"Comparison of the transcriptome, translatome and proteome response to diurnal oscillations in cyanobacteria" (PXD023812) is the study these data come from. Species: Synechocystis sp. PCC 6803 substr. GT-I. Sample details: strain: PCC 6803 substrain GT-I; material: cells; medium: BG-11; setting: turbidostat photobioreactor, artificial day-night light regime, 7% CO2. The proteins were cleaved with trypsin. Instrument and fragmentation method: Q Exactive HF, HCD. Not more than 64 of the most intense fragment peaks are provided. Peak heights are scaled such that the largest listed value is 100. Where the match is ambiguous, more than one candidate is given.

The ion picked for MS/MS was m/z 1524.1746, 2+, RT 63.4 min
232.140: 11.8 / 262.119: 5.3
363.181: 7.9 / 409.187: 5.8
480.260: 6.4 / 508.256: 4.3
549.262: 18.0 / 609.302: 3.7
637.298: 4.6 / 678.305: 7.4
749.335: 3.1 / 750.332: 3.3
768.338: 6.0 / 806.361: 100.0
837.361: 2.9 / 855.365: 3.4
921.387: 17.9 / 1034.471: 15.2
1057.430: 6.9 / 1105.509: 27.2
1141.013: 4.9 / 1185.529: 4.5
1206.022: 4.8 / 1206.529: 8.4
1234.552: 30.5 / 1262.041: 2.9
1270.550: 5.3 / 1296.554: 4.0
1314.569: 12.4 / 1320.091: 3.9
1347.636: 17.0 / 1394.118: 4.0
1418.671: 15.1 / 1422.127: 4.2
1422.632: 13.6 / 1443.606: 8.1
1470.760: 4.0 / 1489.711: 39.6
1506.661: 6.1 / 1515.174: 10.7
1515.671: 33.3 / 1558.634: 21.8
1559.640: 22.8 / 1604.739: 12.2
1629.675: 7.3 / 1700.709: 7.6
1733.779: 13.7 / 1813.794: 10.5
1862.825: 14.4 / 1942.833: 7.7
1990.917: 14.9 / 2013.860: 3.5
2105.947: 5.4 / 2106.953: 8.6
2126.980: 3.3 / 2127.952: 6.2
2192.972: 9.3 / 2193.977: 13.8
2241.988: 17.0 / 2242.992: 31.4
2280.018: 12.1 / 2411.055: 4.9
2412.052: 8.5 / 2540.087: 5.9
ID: GFGFVEMSSDKEEDAAIEALDGAEWMGR 0.99
Error: +0.7 ppm | Explained intensity: 96% | Bond coverage: 25 of 27 | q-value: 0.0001 | Stretches of unproven order: G1-F2, G27-R28
Annotated peaks: 232.140 -> y(2), 262.119 -> b(3), 363.181 -> y(3), 409.187 -> b(4), 480.260 -> a(5), 508.256 -> b(5), 549.262 -> y(4), 609.302 -> a(6), 637.298 -> b(6), 678.305 -> y(5), 749.335 -> y(6), 750.332 -> b(7)-H2O, 768.338 -> b(7), 806.361 -> y(7), 837.361 -> b(8)-H2O, 855.365 -> b(8), 921.387 -> y(8), 1034.471 -> y(9), 1057.430 -> b(10), 1105.509 -> y(10), 1185.529 -> b(11), 1206.022 -> y(22)++, 1206.529 -> y(22)++ isotope, 1234.552 -> y(11), 1262.041 -> y(23)-NH3++, 1270.550 -> y(23)++, 1296.554 -> b(12)-H2O, 1314.569 -> b(12), 1320.091 -> y(24)++, 1347.636 -> y(12), 1418.671 -> y(13), 1422.127 -> y(26)++, 1422.632 -> y(26)++ isotope, 1443.606 -> b(13), 1489.711 -> y(14), 1515.174 -> prec-H2O++, 1515.671 -> prec-NH3++, 1558.634 -> b(14), 1559.640 -> b(14) isotope, 1604.739 -> y(15), 1629.675 -> b(15), 1700.709 -> b(16), 1733.779 -> y(16), 1813.794 -> b(17), 1862.825 -> y(17), 1942.833 -> b(18), 1990.917 -> y(18), 2013.860 -> b(19), 2105.947 -> y(19), 2106.953 -> y(19) isotope, 2192.972 -> y(20), 2193.977 -> y(20) isotope, 2241.988 -> b(21), 2242.992 -> b(21) isotope, 2280.018 -> y(21), 2411.055 -> y(22), 2412.052 -> y(22) isotope, 2540.087 -> y(23)